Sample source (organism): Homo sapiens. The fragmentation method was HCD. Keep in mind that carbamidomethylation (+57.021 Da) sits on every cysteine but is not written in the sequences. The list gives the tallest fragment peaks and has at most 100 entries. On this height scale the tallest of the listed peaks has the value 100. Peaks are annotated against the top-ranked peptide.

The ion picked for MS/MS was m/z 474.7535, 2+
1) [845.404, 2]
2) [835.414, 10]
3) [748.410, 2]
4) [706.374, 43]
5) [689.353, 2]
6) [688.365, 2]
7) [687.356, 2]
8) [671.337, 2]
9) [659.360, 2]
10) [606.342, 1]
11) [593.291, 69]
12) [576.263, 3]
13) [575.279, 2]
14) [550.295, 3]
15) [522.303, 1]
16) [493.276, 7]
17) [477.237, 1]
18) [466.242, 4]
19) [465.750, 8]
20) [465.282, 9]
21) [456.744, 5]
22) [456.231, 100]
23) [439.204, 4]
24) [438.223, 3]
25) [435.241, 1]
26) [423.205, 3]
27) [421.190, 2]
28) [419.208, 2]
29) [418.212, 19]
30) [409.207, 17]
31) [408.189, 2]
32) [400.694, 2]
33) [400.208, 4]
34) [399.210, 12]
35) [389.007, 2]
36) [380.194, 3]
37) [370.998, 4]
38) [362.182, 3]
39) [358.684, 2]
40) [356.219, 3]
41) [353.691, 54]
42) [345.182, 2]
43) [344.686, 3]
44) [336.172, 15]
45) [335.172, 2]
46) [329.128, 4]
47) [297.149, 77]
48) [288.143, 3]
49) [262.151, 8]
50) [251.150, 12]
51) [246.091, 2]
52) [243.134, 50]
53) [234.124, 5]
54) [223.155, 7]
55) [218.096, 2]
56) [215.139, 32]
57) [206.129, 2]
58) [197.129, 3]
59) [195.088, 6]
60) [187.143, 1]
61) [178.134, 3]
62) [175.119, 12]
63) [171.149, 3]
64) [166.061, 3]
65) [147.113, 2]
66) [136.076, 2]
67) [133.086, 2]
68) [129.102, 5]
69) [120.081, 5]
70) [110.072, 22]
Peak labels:
ion	m/z
imm H	110.072
y(1)	175.119
internal HG	195.088
a(2)	215.139
internal LH-CO	223.155
b(2)	243.134
internal LH	251.150
y(2)	262.151
y(5)-H2O²⁺	288.143
y(5)²⁺	297.149
y(6)-H2O²⁺	344.686
y(6)-NH3²⁺	345.182
y(6)²⁺	353.691
b(3)	356.219
internal ELH-H2O	362.182
internal ELH	380.194
y(3)	399.210
y(7)-H2O²⁺	409.207
y(7)²⁺	418.212
y(4)-H2O	438.223
y(4)-NH3	439.204
y(4)	456.231
a(4)	465.282
precursor-H2O²⁺	465.750
precursor-NH3²⁺	466.242
b(4)	493.276
a(5)	522.303
b(5)	550.295
y(5)-H2O	575.279
y(5)-NH3	576.263
y(5)	593.291
a(6)	659.360
b(6)	687.356
y(6)-H2O	688.365
y(6)-NH3	689.353
y(6)	706.374
y(7)	835.414
Candidate: LELHGHSR (0.99)
Molecular formula: C40H65N15O12 | Mass error: -1.3 ppm | From protein: Coronin-2B (CORO2B, Q9UQ03) | Location: 131-138 | Species: Homo sapiens | Measured neutral mass: 947.492 Da | Residues whose order the peaks leave open: none